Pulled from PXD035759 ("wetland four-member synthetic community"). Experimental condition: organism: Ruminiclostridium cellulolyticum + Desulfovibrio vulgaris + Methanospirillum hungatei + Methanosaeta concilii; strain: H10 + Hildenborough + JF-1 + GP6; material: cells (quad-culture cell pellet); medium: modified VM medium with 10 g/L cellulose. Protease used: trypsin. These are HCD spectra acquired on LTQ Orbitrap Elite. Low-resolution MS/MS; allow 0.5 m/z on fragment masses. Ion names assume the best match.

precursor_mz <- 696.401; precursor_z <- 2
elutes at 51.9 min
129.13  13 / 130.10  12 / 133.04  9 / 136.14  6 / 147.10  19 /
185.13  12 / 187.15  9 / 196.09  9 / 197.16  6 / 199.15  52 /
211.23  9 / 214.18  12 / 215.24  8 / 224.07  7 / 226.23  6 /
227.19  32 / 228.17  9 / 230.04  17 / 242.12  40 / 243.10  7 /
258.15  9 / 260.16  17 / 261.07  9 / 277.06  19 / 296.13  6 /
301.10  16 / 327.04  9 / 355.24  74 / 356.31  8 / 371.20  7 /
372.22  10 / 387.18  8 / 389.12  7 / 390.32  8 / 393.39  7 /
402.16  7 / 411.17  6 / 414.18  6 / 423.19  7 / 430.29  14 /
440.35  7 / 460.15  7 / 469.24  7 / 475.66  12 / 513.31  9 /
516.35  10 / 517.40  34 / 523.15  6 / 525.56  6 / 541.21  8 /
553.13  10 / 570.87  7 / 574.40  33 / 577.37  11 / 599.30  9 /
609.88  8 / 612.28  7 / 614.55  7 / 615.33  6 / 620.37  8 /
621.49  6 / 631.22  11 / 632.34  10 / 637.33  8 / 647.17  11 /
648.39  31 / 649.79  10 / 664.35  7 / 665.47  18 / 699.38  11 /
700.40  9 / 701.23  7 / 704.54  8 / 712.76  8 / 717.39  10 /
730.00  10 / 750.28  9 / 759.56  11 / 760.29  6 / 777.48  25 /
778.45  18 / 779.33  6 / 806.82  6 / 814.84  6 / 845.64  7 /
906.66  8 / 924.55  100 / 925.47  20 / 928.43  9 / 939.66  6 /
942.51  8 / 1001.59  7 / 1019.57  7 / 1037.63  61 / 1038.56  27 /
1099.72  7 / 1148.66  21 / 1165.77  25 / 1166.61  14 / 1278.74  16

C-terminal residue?
K, lysine.

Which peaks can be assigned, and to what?
m/z 129.13: y1-H2O
m/z 147.10: y1
m/z 199.15: a2
m/z 227.19: b2
m/z 242.12: y2-H2O
m/z 260.16: y2
m/z 355.24: b3
m/z 430.29: y4
m/z 440.35: a4
m/z 517.40: y5
m/z 574.40: y10-H2O(2+)
m/z 648.39: y6
m/z 777.48: y7
m/z 924.55: y8
m/z 925.47: y8 isotope
m/z 1001.59: b9-H2O
m/z 1037.63: y9
m/z 1038.56: y9 isotope
m/z 1148.66: y10-NH3
m/z 1165.77: y10
m/z 1166.61: y10 isotope
m/z 1278.74: y11

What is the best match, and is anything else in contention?
ILQIFEMSGILK
Match probability: 99%

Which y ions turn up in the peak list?
y1, y2, y4, y5, y6, y7, y8, y9, y10 and y11.

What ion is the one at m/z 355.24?
The ion b3 gives the peak at m/z 355.24; it corresponds to the first 3 residues (ILQ), charge 1+.